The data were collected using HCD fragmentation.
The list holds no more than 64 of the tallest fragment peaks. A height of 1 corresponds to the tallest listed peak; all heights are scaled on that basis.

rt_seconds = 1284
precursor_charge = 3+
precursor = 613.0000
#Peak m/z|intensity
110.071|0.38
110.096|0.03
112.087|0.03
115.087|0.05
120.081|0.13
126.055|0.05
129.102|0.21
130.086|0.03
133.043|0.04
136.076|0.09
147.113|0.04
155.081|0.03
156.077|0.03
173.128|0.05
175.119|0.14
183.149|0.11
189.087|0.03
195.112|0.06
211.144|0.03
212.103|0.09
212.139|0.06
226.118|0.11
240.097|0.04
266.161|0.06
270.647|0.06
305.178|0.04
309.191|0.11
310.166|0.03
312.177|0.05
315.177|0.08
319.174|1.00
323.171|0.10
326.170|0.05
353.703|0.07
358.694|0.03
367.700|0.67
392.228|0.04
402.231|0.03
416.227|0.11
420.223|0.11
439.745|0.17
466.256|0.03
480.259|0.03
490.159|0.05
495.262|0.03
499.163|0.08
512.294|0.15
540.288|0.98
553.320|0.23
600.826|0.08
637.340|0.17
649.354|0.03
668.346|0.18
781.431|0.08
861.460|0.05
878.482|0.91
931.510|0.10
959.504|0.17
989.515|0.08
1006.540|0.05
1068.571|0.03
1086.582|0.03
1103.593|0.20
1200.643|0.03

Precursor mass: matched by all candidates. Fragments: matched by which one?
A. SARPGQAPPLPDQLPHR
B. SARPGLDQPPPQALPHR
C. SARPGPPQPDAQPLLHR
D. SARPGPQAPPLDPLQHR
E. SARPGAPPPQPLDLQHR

Option E.

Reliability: 99%
Explained peaks: y1 175.119 | y2 312.177 | y4 553.320 | y5 668.346 | y6 781.431 | y7 878.482 | y7 2+ 439.745 | y8 1006.540 | y9 1103.593 | y10 1200.643 | y10 2+ 600.826 | y11 2+ 649.354 | b3 315.177 | b6 540.288 | b6 2+ 270.647 | b7 637.340 | b7 2+ 319.174 | b8 2+ 367.700 | b9 2+ 416.227 | b10 959.504 | b10 2+ 480.259 | y7-NH3 861.460 | y8-NH3 989.515 | y8-NH3 2+ 495.262 | b7-H2O 2+ 310.166 | b8-H2O 2+ 358.694 | a6 512.294 | a10 931.510 | PG internal 155.081 | PL-CO internal 183.149 | PP internal 195.112 | PL internal 211.144 | PQ internal 226.118 | PPQ internal 323.171 | PLD internal 326.170 | PPPQ internal 420.223 | immonium H 110.071 | immonium R-NH3 112.087